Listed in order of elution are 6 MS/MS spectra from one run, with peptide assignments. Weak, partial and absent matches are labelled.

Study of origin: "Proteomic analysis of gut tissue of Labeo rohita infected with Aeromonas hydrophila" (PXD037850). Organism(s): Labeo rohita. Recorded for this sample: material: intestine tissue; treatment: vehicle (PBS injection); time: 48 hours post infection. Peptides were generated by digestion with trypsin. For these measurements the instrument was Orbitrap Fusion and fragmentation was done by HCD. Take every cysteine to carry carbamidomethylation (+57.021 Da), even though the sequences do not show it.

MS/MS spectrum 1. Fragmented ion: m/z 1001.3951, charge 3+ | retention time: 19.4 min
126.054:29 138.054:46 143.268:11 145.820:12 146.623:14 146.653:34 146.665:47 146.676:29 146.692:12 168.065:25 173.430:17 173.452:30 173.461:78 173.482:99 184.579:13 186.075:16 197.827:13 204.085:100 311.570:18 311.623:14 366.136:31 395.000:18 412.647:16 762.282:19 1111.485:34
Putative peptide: unidentified

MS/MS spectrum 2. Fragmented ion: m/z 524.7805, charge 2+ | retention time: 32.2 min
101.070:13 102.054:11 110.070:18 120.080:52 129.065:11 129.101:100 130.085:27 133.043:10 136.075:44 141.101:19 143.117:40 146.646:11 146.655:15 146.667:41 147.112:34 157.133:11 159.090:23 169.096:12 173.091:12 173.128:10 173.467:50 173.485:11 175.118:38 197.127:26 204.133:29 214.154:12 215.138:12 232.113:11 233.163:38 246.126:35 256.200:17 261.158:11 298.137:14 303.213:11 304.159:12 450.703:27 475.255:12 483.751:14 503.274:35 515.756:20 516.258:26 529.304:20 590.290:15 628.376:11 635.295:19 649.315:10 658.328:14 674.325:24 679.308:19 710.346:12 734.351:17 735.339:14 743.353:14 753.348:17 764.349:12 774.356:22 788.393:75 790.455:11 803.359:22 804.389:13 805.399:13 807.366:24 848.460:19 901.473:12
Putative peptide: unidentified

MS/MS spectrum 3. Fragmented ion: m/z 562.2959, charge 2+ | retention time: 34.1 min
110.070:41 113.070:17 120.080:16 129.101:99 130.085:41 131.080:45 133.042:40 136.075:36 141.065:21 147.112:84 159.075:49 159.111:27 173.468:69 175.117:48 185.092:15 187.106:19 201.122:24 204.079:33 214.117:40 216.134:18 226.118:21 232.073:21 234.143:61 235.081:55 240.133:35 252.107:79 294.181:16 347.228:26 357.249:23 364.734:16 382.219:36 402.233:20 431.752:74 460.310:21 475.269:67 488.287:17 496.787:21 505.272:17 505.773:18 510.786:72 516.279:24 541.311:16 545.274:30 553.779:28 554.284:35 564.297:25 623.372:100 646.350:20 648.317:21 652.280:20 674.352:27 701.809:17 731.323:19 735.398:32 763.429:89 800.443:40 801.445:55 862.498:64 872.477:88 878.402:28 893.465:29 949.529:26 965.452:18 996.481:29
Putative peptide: NHAEELAALR
Assignment confidence: 75%
Annotated peaks:
110.070: immonium H
175.117: y1
235.081: b2-NH3
252.107: b2
505.272: y9++
505.773: y9++ isotope
553.779: p-NH3++
554.284: p-NH3++ isotope
801.445: y7
872.477: y8

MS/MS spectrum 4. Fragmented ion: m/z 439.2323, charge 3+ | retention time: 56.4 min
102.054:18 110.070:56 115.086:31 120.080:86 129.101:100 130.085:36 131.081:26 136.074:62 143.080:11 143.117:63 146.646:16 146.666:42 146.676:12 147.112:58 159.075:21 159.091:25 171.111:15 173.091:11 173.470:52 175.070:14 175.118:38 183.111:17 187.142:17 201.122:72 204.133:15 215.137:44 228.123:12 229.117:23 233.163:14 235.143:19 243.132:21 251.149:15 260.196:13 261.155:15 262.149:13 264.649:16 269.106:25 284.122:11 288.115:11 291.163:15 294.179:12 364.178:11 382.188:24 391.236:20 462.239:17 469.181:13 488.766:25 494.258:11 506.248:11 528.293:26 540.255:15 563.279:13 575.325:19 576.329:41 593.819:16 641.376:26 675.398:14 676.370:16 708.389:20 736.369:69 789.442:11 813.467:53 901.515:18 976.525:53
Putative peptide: none found

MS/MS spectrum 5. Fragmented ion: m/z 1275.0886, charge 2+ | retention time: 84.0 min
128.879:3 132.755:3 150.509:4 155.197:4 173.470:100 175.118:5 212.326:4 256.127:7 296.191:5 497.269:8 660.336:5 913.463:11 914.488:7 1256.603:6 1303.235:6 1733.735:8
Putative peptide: SPAAGLYGVTSECAQTYQDDLFR
Assignment confidence: 90%
Matched intensity: 18%; Cleavages seen: 5 of 22; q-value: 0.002; Residues whose order the peaks leave open: S1-A3, A4-L6, G8-V9, T10-F22
Annotated peaks:
175.118: y1
256.127: b3
497.269: b6
660.336: b7
1733.735: y14

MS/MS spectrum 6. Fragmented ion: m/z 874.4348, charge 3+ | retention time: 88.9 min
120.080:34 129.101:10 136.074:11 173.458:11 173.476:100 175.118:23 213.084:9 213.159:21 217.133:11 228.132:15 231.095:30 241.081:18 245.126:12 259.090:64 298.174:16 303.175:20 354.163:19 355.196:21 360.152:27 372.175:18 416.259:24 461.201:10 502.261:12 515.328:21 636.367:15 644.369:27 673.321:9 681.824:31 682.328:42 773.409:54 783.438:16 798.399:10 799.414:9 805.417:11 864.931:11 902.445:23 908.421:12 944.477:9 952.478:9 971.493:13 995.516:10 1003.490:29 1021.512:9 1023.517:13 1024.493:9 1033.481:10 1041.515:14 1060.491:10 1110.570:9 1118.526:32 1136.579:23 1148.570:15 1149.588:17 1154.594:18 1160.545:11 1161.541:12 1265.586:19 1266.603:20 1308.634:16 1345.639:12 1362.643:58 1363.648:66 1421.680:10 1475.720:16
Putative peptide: not identified